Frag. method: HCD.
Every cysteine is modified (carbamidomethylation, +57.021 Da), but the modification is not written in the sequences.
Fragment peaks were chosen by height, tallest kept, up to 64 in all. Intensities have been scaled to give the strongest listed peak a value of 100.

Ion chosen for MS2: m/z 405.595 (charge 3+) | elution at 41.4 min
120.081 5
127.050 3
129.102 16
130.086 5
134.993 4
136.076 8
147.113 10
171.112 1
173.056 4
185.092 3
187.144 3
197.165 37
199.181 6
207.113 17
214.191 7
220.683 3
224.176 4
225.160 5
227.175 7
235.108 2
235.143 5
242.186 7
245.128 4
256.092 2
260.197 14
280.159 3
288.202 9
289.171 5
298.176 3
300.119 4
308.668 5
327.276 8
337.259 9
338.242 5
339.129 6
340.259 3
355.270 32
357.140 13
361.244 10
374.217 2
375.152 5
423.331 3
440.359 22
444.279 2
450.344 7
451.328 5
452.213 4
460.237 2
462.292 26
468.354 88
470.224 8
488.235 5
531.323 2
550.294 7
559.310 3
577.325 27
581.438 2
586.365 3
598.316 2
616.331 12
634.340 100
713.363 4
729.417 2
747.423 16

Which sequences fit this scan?
KIIILGDTTLK [0.99]

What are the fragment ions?
129.102 y_1-18 | 130.086 y_1-17 | 147.113 y_1 | 171.112 internal-LG | 173.056 internal-GD | 199.181 internal-II-28 | 214.191 a_2 | 224.176 b_2-18 | 225.160 b_2-17 | 227.175 internal-II | 242.186 b_2 | 260.197 y_2 | 280.159 y_5-18^2 | 308.668 y_6-18^2 | 327.276 a_3 | 337.259 b_3-18 | 338.242 b_3-17 | 340.259 internal-III | 355.270 b_3 | 361.244 y_3 | 374.217 y_7^2 | 375.152 internal-GDTT | 440.359 a_4 | 444.279 y_4-18 | 450.344 b_4-18 | 451.328 b_4-17 | 462.292 y_4 | 468.354 b_4 | 559.310 y_5-18 | 577.325 y_5 | 581.438 b_5 | 616.331 y_6-18 | 634.340 y_6 | 729.417 y_7-18 | 747.423 y_7

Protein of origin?
Ras-related protein Rab-7b (RAB7B, Q96AH8), residues 48 to 58.

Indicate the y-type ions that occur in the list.
y1, y2, y3, y4, y5, y6 and y7.

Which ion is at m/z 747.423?
The ion y_7 accounts for m/z 747.423: the last 7 residues (LGDTTLK), charge 1+.